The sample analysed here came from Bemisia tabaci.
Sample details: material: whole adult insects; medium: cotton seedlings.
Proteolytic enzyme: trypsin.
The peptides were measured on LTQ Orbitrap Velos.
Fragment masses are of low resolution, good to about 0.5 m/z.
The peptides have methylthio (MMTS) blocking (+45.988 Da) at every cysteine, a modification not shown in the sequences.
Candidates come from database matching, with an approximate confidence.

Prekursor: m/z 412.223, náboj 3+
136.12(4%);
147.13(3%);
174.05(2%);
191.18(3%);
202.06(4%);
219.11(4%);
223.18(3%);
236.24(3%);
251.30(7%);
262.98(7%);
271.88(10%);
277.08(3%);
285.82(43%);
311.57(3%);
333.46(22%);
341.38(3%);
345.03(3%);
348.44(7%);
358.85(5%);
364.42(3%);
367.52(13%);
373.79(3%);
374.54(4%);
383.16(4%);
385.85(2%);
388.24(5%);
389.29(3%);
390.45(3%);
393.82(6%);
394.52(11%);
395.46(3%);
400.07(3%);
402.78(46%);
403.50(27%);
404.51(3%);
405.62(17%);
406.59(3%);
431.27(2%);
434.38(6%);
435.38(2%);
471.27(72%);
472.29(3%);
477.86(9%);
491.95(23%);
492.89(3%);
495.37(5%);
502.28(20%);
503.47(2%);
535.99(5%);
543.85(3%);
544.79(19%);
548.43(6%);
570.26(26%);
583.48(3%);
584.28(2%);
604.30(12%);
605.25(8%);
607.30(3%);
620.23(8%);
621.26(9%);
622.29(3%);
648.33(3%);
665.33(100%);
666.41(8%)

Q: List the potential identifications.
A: {"RANEVYQQVK": 0.99}

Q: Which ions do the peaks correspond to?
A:
665.33  y5
471.27  b4
285.82  b5²⁺
570.26  b5
333.46  y5²⁺
502.28  y4
544.79  b9²⁺
367.52  b6²⁺
666.41  y5 iso1
136.12  immonium Y
147.13  y1
472.29  b4 iso1
503.47  y4 iso1

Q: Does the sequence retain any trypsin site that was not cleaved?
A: Uncut after R1; total 1.